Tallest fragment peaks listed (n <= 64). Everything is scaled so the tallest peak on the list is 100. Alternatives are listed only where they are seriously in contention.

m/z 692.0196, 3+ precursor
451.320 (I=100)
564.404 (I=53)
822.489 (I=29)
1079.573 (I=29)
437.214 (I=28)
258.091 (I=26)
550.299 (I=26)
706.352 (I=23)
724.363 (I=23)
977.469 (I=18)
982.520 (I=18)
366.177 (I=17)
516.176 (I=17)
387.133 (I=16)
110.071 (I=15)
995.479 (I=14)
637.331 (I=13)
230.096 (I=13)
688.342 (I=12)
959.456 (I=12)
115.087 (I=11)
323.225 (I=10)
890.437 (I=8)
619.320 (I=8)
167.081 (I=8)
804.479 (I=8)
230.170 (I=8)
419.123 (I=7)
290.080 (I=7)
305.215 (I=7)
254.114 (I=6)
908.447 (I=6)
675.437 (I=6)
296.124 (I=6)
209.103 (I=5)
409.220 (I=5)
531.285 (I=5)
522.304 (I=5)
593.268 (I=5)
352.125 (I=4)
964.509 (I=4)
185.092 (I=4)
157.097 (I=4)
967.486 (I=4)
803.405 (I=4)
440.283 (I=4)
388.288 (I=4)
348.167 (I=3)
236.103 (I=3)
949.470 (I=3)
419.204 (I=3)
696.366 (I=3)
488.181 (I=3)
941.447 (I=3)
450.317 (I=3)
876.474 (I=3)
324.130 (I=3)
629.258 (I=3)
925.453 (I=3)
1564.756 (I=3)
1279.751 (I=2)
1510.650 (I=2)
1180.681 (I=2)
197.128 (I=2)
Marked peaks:
mz,ion
451.320,y1 +K(+304.21)
564.404,y2 +I
822.489,y4 +EE
982.520,y5 +C(+57.02)
1079.573,y6 +P
366.177,b3 +LDH
437.214,b4 +A
550.299,b5 +L
637.331,b6 +S
724.363,b7 +S
908.447,b9 +PS
995.479,b10 +S
1510.650,b14
675.437,y3-H2O
804.479,y4-H2O
964.509,y5-H2O
531.285,y6-H2O++
348.167,b3-H2O
419.204,b4-H2O
619.320,b6-H2O
706.352,b7-H2O
803.405,b8-H2O
890.437,b9-H2O
977.469,b10-H2O
409.220,a4
522.304,a5
696.366,a7
967.486,a10
157.097,internal-SP-CO
167.081,internal-SP-H2O
185.092,internal-SP
209.103,internal-HA
230.096,internal-PC(+57.02)-CO
258.091,internal-PC(+57.02)
290.080,internal-C(+57.02)E
324.130,internal-DHA
387.133,internal-PC(+57.02)E
419.123,internal-C(+57.02)EE
516.176,internal-PC(+57.02)EE
629.258,internal-PC(+57.02)EEI
110.071,immonium H
305.215,cleaved tag
ID: LDHALSSPSSPC(+57.02)EEIK(+304.21)
Confidence: 0.99
Modifications: carbamidomethylation on C12 and a TMTpro tag on K16
Chemical formula: C82[13C]7H145N21[15N]2O31S
Calculated mass: 2073.0373 Da
Precursor mass error: -0.2 ppm
Share of listed intensity explained: 84%
Backbone bonds with an ion: 11 of 15
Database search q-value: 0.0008
Organism: Rattus norvegicus
Precursor neutral mass: 2073.037 Da

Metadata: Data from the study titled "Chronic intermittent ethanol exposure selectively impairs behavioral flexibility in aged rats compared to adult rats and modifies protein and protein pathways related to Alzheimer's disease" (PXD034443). In terms of species, the sample is from Rattus norvegicus. Sample details: material: hippocampus; time: young adult (8 weeks old at start); tmt mix: ethanol gavage and water gavage rats; fraction: 9. Digestion enzyme: trypsin. These spectra were measured on Q Exactive HF.